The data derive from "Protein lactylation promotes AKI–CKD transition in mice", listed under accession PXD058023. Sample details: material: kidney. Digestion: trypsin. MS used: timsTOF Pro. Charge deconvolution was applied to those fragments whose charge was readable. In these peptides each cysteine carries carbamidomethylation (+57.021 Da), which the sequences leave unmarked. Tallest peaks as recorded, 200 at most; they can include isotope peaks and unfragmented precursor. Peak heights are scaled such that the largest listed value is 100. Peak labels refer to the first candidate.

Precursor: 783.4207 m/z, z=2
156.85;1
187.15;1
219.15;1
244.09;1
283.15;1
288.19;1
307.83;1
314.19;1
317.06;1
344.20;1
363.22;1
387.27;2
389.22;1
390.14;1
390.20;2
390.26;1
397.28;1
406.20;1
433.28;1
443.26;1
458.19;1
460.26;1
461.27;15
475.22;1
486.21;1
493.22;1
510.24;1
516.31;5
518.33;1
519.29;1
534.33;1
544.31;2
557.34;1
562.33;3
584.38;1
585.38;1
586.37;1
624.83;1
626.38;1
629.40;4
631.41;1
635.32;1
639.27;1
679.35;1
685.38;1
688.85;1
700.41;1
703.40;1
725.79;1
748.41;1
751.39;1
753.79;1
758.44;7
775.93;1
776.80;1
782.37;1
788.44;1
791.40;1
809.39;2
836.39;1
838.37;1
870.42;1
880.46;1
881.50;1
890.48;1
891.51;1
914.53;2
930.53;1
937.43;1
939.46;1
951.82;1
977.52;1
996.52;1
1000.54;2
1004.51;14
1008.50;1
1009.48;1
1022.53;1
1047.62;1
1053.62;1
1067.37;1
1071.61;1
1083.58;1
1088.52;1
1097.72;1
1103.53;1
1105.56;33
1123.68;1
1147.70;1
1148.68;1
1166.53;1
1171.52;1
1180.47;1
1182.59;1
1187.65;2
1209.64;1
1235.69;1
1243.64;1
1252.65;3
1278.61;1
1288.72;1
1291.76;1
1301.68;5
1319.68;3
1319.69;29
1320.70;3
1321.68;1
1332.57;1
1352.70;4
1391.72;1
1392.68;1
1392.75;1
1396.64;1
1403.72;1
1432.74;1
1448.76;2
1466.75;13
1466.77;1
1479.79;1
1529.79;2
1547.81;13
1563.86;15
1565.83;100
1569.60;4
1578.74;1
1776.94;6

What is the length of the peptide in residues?
12 residues in total.

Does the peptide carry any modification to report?
Yes, the peptide carries hydroxyisobutyrylation on K3.

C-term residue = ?
Arginine, written R.

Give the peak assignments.
387.27 (y3 +VLR), 516.31 (y4 +E), 629.40 (y5 +L), 758.44 (y6 +E), 1004.51 (y8 +DM), 1105.56 (y9 +T), 1319.69 (y10 +K(+86.04)), 1466.75 (y11 +F), 461.27 (b3 +VFK(+86.04)), 562.33 (b4 +T), 937.43 (b7 +DME), 1278.61 (b10 +LEV), 1391.72 (b11 +L), 1088.52 (y9-NH3), 1301.68 (y10-H2O), 1448.76 (y11-H2O), 443.26 (b3-H2O), 544.31 (b4-H2O), 219.15 (a2), 433.28 (a3), 534.33 (a4), 1565.83 (prec), 1320.70 (y10 M+1)

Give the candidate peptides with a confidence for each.
VFK(+86.04)TDMELEVLR - 0.90

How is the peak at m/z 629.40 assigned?
The ion observed at m/z 629.40 is y5. It represents the last 5 residues (LEVLR), charge 1+.

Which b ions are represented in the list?
b3, b4, b7, b10 and b11.

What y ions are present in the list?
y3, y4, y5, y6, y8, y9, y10 and y11.